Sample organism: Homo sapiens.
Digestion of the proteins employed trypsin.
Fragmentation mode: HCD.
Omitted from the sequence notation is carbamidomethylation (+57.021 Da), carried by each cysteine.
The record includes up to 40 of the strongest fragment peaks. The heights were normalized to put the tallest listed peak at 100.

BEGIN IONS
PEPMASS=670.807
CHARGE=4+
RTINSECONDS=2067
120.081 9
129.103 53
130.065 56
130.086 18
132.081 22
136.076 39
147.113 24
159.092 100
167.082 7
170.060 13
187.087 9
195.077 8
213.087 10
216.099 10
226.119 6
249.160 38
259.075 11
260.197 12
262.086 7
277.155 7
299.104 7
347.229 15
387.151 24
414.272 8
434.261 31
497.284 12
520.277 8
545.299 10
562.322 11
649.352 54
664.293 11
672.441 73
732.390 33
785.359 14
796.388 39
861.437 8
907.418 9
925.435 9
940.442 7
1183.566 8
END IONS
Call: YLKDESGFKDPSSDWEM(ox)SQSSIK, 99%
Mods: oxidation on M17
Formula: C116H174N28O43S
Theoretical neutral mass: 2679.2010 Da
Explained intensity: 70%
Bonds covered: 13 of 22
Protein match: Cell division cycle protein 16 homolog (CDC16, Q13042)
Organism: Homo sapiens
Measured neutral mass: 2679.199 Da
Assignments: 120.081 -> F immonium, 129.103 -> y1-H2O, 130.086 -> y1-NH3, 136.076 -> Y immonium, 147.113 -> y1, 159.092 -> W immonium, 213.087 -> internal-DP, 216.099 -> internal-SQ, 249.160 -> a2, 260.197 -> y2, 277.155 -> b2, 347.229 -> y3, 387.151 -> internal-DPSS, 434.261 -> y4, 520.277 -> b4, 562.322 -> y5, 649.352 -> y6, 732.390 -> y7-CH4SO, 785.359 -> b14^2, 796.388 -> y7, 861.437 -> y8-CH4SO, 907.418 -> y8-H2O, 925.435 -> y8, 940.442 -> b8, 1183.566 -> b10